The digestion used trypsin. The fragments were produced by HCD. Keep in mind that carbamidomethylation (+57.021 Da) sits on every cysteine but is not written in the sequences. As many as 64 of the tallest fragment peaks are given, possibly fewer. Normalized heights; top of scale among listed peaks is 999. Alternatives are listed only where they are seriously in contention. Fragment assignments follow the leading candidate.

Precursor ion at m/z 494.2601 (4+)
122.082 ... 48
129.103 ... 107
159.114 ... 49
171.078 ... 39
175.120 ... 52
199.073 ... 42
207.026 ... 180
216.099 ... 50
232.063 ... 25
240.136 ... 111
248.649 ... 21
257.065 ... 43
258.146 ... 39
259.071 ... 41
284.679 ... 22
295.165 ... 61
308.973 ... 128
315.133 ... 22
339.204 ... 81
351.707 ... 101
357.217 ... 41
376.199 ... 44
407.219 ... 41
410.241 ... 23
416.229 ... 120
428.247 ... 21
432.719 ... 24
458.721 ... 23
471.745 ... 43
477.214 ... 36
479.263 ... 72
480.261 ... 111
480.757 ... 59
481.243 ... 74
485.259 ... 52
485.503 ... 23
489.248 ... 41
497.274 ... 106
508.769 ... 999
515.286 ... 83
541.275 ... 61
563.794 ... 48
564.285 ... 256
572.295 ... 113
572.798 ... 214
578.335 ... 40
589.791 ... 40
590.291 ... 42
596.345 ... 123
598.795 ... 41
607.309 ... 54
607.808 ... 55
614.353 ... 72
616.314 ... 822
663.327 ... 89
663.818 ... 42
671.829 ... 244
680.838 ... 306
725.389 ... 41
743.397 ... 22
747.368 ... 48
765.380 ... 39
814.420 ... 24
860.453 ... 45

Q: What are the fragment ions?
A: y1 +R at 175.120, y5^2+ at 295.165, y6^2+ +I at 351.707, y7^2+ +E at 416.229, y8^2+ +Q at 480.261, y9^2+ +G at 508.769, y10^2+ +Q at 572.798, y11^2+ +S at 616.314, y12^2+ +E at 680.838, b2 +EK at 258.146, b3 +V at 357.217, b5 +AS at 515.286, b6 +V at 614.353, b7 +E at 743.397, b11^2+ at 572.295, b15^2+ at 765.380, y4-NH3 at 485.259, y7-NH3 at 814.420, y7-H2O^2+ at 407.219, y8-NH3^2+ at 471.745, y10-H2O^2+ at 563.794, y10-NH3^2+ at 564.285, y11-H2O^2+ at 607.309, y11-NH3^2+ at 607.808, y12-H2O^2+ at 671.829, b2-H2O at 240.136, b3-H2O at 339.204, b4-H2O at 410.241, b5-H2O at 497.274, b6-H2O at 596.345, b7-H2O at 725.389, int. SQ at 216.099, int. GQE at 315.133

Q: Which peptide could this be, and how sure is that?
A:
1. EKVASVESQGQEISGNRR, probability 0.99

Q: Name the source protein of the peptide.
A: Myomegalin (PDE4DIP, Q5VU43), residues 839 to 856.

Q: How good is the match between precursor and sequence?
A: The mass error is +9.4 ppm, as the calculated m/z is 494.2554.

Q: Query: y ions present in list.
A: y1, y5, y6, y7, y8, y9, y10, y11 and y12.

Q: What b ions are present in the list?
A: b2, b3, b5, b6, b7, b11 and b15.